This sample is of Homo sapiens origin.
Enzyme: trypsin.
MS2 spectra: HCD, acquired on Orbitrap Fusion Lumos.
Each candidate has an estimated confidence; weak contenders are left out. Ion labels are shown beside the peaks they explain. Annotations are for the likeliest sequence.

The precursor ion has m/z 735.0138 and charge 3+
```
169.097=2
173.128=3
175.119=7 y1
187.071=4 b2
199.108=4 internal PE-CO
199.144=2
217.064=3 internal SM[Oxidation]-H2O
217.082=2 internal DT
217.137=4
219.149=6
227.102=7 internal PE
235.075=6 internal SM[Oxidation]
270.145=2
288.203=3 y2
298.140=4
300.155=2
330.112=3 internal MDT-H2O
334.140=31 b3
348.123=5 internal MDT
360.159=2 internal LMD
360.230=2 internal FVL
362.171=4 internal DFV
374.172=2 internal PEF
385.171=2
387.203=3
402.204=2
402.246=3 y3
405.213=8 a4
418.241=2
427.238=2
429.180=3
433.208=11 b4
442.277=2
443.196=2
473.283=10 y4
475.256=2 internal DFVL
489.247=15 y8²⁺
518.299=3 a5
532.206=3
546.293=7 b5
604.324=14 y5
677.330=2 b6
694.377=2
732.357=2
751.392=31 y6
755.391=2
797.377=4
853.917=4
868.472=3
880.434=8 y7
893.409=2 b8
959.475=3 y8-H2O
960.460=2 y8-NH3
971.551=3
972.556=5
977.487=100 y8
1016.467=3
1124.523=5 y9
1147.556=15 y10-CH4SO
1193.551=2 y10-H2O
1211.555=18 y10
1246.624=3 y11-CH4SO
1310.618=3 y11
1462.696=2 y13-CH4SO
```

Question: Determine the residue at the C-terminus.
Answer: Arginine (R)

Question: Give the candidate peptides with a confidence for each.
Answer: {"ADFVLMDTVSM[Oxidation]PEFMANLR": "almost certain, 99%"}

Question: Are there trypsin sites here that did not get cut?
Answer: No.

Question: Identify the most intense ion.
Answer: m/z 977.487 represents y8, namely the last 8 residues (PEFMANLR), charge 1+.

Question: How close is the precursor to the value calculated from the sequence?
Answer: The calculated value is m/z 735.0126, and the resulting error is +1.6 ppm.